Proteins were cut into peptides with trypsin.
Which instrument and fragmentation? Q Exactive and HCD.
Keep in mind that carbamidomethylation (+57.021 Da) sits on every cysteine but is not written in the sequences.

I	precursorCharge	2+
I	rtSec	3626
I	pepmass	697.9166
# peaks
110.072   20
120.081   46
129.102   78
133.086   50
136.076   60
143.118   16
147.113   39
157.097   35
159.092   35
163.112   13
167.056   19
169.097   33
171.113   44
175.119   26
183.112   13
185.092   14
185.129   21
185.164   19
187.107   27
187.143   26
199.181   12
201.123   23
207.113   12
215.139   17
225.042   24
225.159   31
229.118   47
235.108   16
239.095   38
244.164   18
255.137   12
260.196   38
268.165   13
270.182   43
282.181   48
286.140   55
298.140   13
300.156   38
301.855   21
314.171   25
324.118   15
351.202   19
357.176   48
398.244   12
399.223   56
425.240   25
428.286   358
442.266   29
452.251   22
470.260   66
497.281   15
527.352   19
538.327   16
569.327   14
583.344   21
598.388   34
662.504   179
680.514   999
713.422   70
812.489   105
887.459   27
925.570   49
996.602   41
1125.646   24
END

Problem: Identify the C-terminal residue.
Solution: It is lysine (K).

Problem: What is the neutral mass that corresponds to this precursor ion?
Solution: 1393.819 Da, from (m/z − 1.00728) × 2.

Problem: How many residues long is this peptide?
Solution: Peptide length = 14 residues.

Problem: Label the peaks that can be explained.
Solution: y1 +K (147.11), y2 +L (260.20), y4 +PA (428.29), y5 +V (527.35), y6 +A (598.39), y7 +D (713.42), y8 +V (812.49), y9 +L (925.57), y10 +A (996.60), y11 +E (1125.65), b2 +LG (171.11), b3 +V (270.18), b4 +E (399.22), b5 +A (470.26), b6 +L (583.34), y1-H2O (129.10), b5-H2O (452.25), a2 (143.12), a5 (442.27), internal-AVP (268.17), internal-PAL (282.18), internal-GVE (286.14), internal-VEA (300.16), internal-EAL (314.17), internal-GVEA (357.18)

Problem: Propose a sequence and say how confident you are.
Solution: LGVEALVDAVPALK
Confidence: near certain

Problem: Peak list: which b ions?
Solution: b2, b3, b4, b5 and b6.

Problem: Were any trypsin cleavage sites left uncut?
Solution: Missed sites: 0.

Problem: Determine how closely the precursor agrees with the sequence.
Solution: Against the calculated m/z of 697.9163, the error is +0.4 ppm.

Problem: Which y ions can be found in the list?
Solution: y1, y2, y4, y5, y6, y7, y8, y9, y10 and y11.